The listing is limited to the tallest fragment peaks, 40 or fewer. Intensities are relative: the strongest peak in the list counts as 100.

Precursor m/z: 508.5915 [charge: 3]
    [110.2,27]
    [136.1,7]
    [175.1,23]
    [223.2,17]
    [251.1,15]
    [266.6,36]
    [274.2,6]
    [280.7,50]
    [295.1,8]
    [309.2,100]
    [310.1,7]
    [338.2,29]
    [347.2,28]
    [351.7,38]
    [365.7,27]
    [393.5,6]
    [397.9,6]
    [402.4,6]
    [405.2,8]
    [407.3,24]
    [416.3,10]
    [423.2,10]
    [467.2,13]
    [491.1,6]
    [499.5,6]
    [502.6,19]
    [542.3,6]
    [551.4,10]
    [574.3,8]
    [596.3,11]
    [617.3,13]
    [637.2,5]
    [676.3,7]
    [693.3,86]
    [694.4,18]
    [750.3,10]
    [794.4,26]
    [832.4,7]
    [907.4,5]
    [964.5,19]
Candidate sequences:
#1 HLATHGLTPEEYR (confident, 99%)
Mods: none
Elemental formula: C67H102N20O21
Calculated mass: 1522.7528 Da
Intensity explained: 77%
Neutral mass: 1522.753 Da
Residues the ladder does not order: H1-L2, A3-T4
Explained peaks: 136.1 (imm(Y)) | 175.1 (y1) | 223.2 (a2) | 251.1 (b2) | 280.7 (b5++) | 309.2 (b6++) | 338.2 (y2) | 347.2 (y5++) | 365.7 (b7++) | 397.9 (y6++) | 405.2 (b4-H2O) | 407.3 (b8-H2O++) | 416.3 (b8++) | 423.2 (b4) | 467.2 (y3) | 502.6 (parent-H2O+++) | 551.4 (y9++) | 596.3 (y4) | 617.3 (b6) | 637.2 (y11++) | 676.3 (y5-NH3) | 693.3 (y5) | 694.4 (y5 M+1) | 794.4 (y6) | 907.4 (y7) | 964.5 (y8)

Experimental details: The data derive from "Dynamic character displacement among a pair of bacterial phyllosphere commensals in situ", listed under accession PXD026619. The study's record names Rhizobium sp. Leaf68 and Sphingomonas sp. Leaf257. The digestion used trypsin. Instrument: Orbitrap Fusion, HCD. MS2 resolution: low (0.5 m/z tolerance).